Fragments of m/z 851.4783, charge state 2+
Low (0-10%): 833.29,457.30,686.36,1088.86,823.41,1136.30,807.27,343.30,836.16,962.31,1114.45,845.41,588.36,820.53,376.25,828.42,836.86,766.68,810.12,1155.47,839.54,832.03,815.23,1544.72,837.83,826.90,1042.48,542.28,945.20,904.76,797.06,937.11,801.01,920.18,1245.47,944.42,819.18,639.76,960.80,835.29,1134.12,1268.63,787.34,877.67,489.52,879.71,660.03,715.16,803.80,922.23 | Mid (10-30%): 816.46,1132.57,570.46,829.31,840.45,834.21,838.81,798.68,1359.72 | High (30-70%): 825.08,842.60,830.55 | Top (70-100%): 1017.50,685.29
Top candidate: [+229.1629]-LNLN[+0.9840]GNWLLTASR
Posterior probability: 99%
Formula: C73[13C]4H125N20[15N]O22 | Calculated monoisotopic mass: 1700.9413 Da | Intensity explained: 43% | Protein: pre-mRNA 3' end processing protein WDR33 (Wdr33, Q8K4P0) | Location: 296-308 | Organism: Mus musculus | Stretches of unproven order: G5-W7, T10-R13
Assigned peaks:
343.30: b1
457.30: b2
570.46: b3
685.29: b4
686.36: b4 iso1
839.54: b6-NH3
842.60: p-H2O++
1017.50: y9
1042.48: b7
1132.57: y10
1268.63: b9
1359.72: y12

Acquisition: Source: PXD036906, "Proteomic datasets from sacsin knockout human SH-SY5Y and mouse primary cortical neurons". The analysed material came from Mus musculus. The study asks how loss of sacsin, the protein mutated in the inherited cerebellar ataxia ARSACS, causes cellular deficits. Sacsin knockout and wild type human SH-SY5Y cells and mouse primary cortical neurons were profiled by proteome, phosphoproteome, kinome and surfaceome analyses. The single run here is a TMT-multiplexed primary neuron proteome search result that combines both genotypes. Proteins were cut into peptides with trypsin. Precursor fragmentation: CID. Low-resolution MS/MS; allow 0.5 m/z on fragment masses.